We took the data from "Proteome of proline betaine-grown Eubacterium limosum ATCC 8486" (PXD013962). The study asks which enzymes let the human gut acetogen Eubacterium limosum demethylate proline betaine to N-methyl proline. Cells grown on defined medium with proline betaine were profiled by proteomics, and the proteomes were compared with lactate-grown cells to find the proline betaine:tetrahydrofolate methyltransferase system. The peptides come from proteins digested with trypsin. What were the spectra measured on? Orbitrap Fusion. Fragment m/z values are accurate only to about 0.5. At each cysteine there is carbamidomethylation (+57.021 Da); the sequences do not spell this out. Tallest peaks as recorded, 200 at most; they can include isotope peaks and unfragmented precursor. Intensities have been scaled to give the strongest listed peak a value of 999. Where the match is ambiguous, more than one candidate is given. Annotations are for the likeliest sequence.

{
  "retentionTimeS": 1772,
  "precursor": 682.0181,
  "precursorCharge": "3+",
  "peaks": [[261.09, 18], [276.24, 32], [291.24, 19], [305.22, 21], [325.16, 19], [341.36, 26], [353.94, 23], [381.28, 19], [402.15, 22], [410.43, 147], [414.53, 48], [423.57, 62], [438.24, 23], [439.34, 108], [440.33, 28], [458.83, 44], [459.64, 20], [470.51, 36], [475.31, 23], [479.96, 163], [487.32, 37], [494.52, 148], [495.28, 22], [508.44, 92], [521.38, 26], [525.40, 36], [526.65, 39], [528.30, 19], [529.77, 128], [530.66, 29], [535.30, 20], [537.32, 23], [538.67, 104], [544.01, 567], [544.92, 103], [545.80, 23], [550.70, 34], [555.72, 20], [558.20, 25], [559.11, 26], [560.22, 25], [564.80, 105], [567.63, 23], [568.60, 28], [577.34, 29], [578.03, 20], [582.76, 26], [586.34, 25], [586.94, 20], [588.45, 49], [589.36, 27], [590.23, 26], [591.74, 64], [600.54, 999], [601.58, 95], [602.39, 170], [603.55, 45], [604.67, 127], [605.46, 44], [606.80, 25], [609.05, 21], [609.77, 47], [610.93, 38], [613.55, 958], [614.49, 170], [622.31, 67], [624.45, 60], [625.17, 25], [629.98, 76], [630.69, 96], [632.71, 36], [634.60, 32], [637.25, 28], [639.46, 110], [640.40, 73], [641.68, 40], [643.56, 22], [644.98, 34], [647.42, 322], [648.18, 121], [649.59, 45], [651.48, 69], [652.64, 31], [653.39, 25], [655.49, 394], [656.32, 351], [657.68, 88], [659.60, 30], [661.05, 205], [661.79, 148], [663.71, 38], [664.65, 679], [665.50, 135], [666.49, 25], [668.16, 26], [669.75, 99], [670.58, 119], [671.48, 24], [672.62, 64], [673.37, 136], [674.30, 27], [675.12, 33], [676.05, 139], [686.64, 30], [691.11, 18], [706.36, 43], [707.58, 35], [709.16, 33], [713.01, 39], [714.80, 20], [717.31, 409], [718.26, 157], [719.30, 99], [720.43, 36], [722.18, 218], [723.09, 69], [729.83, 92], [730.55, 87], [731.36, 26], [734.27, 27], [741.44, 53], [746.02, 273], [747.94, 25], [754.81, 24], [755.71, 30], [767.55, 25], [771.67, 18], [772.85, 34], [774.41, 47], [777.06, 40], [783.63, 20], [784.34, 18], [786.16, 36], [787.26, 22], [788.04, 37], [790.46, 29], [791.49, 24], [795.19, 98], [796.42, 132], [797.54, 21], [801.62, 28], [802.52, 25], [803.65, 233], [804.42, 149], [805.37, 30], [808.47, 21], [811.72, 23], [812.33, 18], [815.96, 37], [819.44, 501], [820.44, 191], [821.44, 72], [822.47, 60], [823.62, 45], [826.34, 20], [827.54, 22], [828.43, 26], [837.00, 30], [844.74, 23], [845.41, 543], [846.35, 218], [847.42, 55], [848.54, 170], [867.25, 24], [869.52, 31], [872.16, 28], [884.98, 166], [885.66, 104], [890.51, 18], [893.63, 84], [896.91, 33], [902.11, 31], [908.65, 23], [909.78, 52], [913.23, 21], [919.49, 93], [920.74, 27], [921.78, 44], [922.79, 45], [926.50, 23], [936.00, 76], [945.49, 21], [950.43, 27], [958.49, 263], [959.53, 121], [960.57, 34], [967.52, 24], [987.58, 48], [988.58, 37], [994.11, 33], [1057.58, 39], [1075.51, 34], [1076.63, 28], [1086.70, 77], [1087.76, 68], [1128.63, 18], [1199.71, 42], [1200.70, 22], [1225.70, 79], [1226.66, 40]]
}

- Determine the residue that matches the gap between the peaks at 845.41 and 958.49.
  A difference of 113.08 is observed; it matches leucine or isoleucine (L/I), residue mass 113.08.

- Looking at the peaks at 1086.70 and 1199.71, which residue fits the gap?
  The difference is 113.01, which corresponds to leucine or isoleucine (L/I), residue mass 113.08.

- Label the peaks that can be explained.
  276.24 [y_2], 439.34 [y_3], 602.39 [y_4], 717.31 [y_5], 845.41 [y_6], 958.49 [y_7], 479.96 [y_7^2], 1057.58 [y_8], 1128.63 [y_9], 564.80 [y_9^2], 1225.70 [y_10], 613.55 [y_10^2], 669.75 [y_11^2], 706.36 [b_6], 819.44 [b_7], 410.43 [b_7^2], 987.58 [b_9], 494.52 [b_9^2], 1086.70 [b_10], 544.01 [b_10^2], 1199.71 [b_11], 600.54 [b_11^2], 664.65 [b_12^2], 722.18 [b_13^2], 803.65 [b_14^2], 884.98 [b_15^2], 661.05 [y_11-H2O^2], 746.02 [y_13-H2O^2], 655.49 [b_12-H2O^2], 676.05 [precursor-H2O^3], 440.33 [y_3+i], 603.55 [y_4+i], 718.26 [y_5+i], 820.44 [b_7+i], 846.35 [y_6+i], 959.53 [y_7+i], 988.58 [b_9+i], 1200.70 [b_11+i], 1226.66 [y_10+i]

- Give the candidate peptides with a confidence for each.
  FNHHGLIPAVLQDYYTR, probability 99%

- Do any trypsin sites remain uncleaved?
  Zero.

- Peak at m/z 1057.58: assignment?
  It is y_8 at m/z 1057.58: the last 8 residues (VLQDYYTR), charge 1+.

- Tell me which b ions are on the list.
  b6, b7, b9, b10, b11, b12, b13, b14 and b15.

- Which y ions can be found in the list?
  y2, y3, y4, y5, y6, y7, y8, y9, y10 and y11.